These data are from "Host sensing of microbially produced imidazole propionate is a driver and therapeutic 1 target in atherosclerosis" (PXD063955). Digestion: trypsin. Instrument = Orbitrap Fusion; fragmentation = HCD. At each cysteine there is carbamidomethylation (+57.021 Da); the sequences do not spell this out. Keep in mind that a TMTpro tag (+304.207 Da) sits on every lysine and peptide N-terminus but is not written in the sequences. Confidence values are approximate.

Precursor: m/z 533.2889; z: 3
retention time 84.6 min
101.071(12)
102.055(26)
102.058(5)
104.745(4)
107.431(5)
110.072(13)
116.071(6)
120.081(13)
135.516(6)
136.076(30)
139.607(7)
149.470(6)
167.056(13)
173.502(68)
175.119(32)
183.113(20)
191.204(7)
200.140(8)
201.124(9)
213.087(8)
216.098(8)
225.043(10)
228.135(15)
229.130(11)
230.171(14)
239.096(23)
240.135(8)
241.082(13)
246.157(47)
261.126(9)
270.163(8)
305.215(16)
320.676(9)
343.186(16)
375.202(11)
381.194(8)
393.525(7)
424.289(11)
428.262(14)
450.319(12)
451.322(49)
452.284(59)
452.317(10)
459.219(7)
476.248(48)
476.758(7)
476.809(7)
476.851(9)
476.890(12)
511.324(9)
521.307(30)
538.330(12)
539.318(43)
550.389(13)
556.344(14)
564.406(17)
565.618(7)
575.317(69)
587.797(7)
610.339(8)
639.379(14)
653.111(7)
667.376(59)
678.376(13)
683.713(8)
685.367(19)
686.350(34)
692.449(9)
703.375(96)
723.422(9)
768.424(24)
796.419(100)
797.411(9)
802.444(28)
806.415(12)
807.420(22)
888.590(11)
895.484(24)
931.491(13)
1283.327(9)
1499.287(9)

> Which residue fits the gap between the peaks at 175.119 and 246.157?
Observed 71.038, residue mass 71.037, matched to alanine (A).

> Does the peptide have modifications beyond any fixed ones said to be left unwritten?
The answer is no.

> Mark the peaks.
{"y(1) +R": 175.119, "y(2) +A": 246.157, "y(3) +E": 375.202, "y(4) +T": 476.248, "y(5) +V": 575.317, "y(6) +Q": 703.375, "y(7) +V": 802.444, "y(8) +E": 931.491, "b(1) +F": 452.284, "b(2) +S": 539.318, "b(3) +Q": 667.376, "b(4) +E": 796.419, "b(5) +V": 895.484, "y(2)-NH3": 229.130, "y(4)-NH3": 459.219, "y(6)-H2O": 685.367, "y(6)-NH3": 686.350, "y(6)-H2O 2+": 343.186, "b(2)-H2O": 521.307, "a(1)": 424.289, "a(2)": 511.324, "a(3)": 639.379, "a(4)": 768.424, "int(VT-H2O)": 183.113, "int(VQ-CO)": 200.140, "int(VT)": 201.124, "int(SQ)": 216.098, "int(VQ)": 228.135, "immonium Q": 101.071, "immonium E": 102.055, "immonium F": 120.081, "whole tag": 305.215}

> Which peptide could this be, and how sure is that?
- FSQEVQVTEAR - near certain

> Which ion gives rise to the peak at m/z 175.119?
m/z 175.119, ion y(1), the last residue (R), charge 1+.

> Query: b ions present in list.
b1, b2, b3, b4 and b5.